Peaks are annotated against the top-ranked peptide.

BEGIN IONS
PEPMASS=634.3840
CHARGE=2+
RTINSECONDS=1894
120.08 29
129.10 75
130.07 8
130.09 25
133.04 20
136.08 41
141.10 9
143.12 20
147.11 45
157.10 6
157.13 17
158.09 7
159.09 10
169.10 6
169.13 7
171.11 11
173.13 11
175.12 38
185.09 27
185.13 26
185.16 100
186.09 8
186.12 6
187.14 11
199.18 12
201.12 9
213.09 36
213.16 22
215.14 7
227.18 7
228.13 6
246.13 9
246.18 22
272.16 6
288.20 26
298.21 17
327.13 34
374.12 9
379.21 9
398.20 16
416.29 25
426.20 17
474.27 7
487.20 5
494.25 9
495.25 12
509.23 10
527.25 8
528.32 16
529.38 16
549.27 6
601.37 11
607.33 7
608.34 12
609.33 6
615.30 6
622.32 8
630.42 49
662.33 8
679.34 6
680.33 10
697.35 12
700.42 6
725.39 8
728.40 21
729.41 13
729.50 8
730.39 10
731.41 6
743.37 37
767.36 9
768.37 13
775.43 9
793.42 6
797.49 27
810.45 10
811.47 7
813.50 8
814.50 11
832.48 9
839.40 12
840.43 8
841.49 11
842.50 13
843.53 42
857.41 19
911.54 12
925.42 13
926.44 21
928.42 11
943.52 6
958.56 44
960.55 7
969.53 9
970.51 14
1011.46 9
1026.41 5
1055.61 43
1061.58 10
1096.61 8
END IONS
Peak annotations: [(147.11, "y1"), (246.18, "y2"), (416.29, "y4"), (529.38, "y5"), (630.42, "y6"), (843.53, "y8"), (958.56, "y9"), (1055.61, "y10"), (213.16, "b2"), (129.10, "y1-H2O"), (130.09, "y1-NH3"), (185.16, "a2"), (272.16, "int. TIG"), (327.13, "int. PDN"), (426.20, "int. VPDN"), (527.25, "int. PDNVT")]
Peptide matches:
#1 LVPDNVTIGIVK	99%
Modifications: none; Molecular formula: C58H102N14O17; Theoretical neutral mass: 1266.7547 Da; Precursor error: -1.0 ppm; Bond coverage: 8 of 11; Precursor neutral mass: 1266.753 Da

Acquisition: Digestion enzyme: trypsin. Note that the data were acquired on Q Exactive HF with HCD fragmentation.